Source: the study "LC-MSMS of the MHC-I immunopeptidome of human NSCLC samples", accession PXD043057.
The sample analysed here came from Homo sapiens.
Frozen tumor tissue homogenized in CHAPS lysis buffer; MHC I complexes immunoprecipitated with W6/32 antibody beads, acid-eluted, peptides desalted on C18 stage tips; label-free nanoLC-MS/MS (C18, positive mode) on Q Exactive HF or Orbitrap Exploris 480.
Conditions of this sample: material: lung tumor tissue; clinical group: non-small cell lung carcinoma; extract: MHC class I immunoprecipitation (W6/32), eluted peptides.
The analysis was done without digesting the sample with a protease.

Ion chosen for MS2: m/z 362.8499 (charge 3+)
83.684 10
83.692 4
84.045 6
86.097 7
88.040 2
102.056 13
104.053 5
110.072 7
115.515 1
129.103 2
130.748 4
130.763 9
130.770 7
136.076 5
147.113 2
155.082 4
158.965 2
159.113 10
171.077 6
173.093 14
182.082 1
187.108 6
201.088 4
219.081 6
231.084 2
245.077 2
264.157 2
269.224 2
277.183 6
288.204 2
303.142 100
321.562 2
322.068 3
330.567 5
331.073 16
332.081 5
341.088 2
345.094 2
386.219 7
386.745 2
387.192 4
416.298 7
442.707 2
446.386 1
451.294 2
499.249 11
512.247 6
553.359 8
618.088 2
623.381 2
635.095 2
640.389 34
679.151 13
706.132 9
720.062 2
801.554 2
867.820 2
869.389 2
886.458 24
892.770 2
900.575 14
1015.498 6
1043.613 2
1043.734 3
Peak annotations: 84.05 Imm-E-H2O, 86.10 Imm-L/I, 88.04 Imm-D, 102.06 Imm-E, 104.05 Imm-M, 110.07 Imm-H, 173.09 a2, 201.09 b2, 277.18 y4 2+, 288.20 y2, 386.22 y6 2+, 416.30 y3, 499.25 y8-H2O 2+, 553.36 y4, 640.39 y5, 886.46 y7, 1015.50 y8
Peptide: AEDMSHKRL - very strong, 99%
Mods: none | Elemental formula: C44H75N15O15S | Monoisotopic mass: 1085.5288 Da | Precursor mass error: -0.8 ppm | Backbone bonds with an ion: 7 of 8 | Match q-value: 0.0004 | Taxon: Homo sapiens